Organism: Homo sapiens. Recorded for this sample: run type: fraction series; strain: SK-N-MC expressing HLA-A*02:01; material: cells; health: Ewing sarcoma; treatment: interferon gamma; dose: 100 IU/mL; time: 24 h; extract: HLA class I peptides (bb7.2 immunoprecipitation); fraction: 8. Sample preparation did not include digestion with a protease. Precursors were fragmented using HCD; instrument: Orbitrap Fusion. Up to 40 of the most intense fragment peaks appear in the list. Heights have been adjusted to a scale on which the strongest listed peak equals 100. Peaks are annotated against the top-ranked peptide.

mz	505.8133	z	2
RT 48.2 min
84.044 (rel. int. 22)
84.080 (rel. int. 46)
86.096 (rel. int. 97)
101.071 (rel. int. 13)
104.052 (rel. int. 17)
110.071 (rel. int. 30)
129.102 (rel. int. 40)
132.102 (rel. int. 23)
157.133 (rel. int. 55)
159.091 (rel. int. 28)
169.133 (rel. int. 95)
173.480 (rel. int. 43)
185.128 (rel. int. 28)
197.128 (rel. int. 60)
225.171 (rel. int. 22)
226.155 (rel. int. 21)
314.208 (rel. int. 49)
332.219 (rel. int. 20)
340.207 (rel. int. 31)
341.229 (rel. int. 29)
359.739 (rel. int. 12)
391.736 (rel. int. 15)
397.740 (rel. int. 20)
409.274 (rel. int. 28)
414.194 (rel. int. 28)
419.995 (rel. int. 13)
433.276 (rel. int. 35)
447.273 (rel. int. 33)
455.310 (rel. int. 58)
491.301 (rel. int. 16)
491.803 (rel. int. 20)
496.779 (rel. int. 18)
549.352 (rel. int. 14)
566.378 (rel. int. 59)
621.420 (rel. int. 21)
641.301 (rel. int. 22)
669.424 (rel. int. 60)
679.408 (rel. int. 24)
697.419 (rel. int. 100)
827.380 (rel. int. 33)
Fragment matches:
- 314.21: y3
- 341.23: b3
- 566.38: b5
- 697.42: b6
- 397.74: b7^2
- 447.27: b8^2
- 549.35: b5-NH3
- 679.41: b6-H2O
- 340.21: b6-H2O^2
- 669.42: a6
- 84.08: imm. K-NH3
- 86.10: imm. L/I
- 104.05: imm. M
Shortlist:
- RIAPKMPVV | 0.99
PTMs: none; Chemical formula: C46H83N13O10S; Share of listed intensity explained: 41%; Cleavages seen: 5 of 8; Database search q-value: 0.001; Observed mass: 1009.612 Da